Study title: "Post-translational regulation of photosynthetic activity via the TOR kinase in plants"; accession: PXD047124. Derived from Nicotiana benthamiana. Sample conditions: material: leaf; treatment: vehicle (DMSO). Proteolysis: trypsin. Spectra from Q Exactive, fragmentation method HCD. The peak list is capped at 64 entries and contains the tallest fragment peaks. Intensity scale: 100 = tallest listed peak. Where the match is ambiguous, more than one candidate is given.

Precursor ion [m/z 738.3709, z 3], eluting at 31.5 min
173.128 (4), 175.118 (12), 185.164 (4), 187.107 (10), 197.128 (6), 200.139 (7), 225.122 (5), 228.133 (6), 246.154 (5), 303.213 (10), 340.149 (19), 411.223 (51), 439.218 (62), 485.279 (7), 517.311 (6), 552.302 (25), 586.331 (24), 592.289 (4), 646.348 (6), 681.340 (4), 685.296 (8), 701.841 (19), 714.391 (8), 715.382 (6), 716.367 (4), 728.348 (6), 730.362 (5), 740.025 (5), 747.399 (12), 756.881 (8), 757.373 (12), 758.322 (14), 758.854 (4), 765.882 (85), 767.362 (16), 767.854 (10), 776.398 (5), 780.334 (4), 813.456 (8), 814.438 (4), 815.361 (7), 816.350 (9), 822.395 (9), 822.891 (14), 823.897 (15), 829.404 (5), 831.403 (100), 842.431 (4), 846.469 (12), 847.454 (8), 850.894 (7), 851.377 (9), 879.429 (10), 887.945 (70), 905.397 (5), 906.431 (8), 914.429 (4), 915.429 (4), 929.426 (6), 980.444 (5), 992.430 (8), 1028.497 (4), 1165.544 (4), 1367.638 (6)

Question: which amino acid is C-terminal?
K = lysine.

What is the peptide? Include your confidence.
#1 [-17.0265]-QLDVLMGANRNGDVTEVDRK (prob. 0.99)

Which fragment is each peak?
a2 (197.128); b2 (225.122); y2 (303.213); b3 (340.149); a4 (411.223); b4 (439.218); y4 (517.311); b5 (552.302); y5 (646.348); y6 (747.399); y14-H2O(2+) (756.881); y14-NH3(2+) (757.373); y14(2+) (765.882); y15-H2O(2+) (822.395); y15-NH3(2+) (822.891); y15(2+) (831.403); y7 (846.469); y16-NH3(2+) (879.429); y16(2+) (887.945); b13 (1367.638)